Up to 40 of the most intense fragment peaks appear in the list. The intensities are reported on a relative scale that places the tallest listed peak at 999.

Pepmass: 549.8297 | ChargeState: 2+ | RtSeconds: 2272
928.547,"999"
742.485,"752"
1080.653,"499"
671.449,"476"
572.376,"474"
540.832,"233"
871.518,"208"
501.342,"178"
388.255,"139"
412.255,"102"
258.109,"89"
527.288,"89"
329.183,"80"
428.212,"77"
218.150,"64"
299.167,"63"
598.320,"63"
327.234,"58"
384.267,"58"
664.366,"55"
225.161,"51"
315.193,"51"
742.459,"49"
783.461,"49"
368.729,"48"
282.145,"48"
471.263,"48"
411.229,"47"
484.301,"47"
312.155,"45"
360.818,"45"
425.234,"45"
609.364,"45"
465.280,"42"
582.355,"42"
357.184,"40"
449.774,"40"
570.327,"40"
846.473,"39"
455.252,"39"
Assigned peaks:
| m/z | ion |
|---|---|
| 928.547 | y10 |
| 742.485 | y8 |
| 671.449 | y7 |
| 572.376 | y6 |
| 540.832 | precursor-H2O²⁺ |
| 871.518 | y9 |
| 501.342 | y5 |
| 388.255 | y4 |
| 258.109 | int GEA |
| 527.288 | b6 |
| 428.212 | b5 |
| 218.150 | y2 |
| 598.320 | b7 |
| 570.327 | a7 |
Candidates: {"GIGEAVALGLAK": "high"}
Formula: C49H87N13O15
Theoretical neutral mass: 1097.6445 Da
Matched intensity: 69%
Cleavages seen: 8 of 11
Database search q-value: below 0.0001
Source protein: Short chain dehydrogenase (CCNA_01728, A0A0H3C836)
Species: Caulobacter vibrioides
Residues whose order the peaks leave open: G1-I2, G9-L10, A11-K12

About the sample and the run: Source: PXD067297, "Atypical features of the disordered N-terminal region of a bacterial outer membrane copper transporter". The sample is from Caulobacter vibrioides NA1000. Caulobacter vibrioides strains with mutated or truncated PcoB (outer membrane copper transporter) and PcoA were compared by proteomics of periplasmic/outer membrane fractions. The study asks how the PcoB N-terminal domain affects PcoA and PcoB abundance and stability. Recorded for this sample: strain: NA1000; medium: PYE. The peptides come from proteins digested with trypsin. Mass spectrometer: timsTOF Pro.